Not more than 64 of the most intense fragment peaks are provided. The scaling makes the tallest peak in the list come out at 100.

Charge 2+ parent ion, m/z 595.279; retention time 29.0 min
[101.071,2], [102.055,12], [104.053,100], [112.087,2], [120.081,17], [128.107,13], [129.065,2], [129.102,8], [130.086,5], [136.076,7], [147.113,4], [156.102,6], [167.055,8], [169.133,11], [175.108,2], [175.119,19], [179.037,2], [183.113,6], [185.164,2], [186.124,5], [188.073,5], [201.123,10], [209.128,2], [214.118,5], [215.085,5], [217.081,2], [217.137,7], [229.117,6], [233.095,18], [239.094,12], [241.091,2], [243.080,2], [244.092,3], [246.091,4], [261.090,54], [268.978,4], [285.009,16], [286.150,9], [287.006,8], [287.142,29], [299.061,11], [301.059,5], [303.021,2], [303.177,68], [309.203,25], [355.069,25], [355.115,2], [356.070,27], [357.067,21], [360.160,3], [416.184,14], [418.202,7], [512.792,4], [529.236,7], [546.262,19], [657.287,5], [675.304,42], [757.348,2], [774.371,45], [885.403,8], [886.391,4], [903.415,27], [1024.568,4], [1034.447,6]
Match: [Acetyl]-LMEVEQDQR (confidence 0.99)
Modifications: acetylation on the N-terminus
Share of listed intensity explained: 66%
Backbone bonds with an ion: 8 of 8
Protein: CaM kinase-like vesicle-associated protein (CAMKV, Q8NCB2)
Species: Homo sapiens
Precursor neutral mass: 1188.543 Da
Order not fixed by the main ion series: none
Labelled peaks: immonium Q 101.07, immonium E 102.06, immonium M 104.05, immonium R-17 112.09, a1 128.11, b1 156.10, y1 175.12, int EV-28 201.12, int EV 229.12, int ME-28 233.10, int ME-18 243.08, int QD 244.09, int ME 261.09, y2-17 286.15, b2 287.14, y2 303.18, int MEV 360.16, b3 416.18, y3 418.20, y4-17 529.24, y4 546.26, y5-18 657.29, y5 675.30, y6-17 757.35, y6 774.37, y7-18 885.40, y7-17 886.39, y7 903.42, y8 1034.45

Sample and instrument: The sample originates from Homo sapiens. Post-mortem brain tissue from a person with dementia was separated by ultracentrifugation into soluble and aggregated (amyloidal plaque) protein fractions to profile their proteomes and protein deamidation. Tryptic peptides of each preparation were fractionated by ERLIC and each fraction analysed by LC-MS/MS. Sample conditions: run type: fraction series; material: post-mortem brain tissue; clinical group: dementia; fraction: ERLIC fraction 15. Cleaved with trypsin. The data were collected using HCD fragmentation.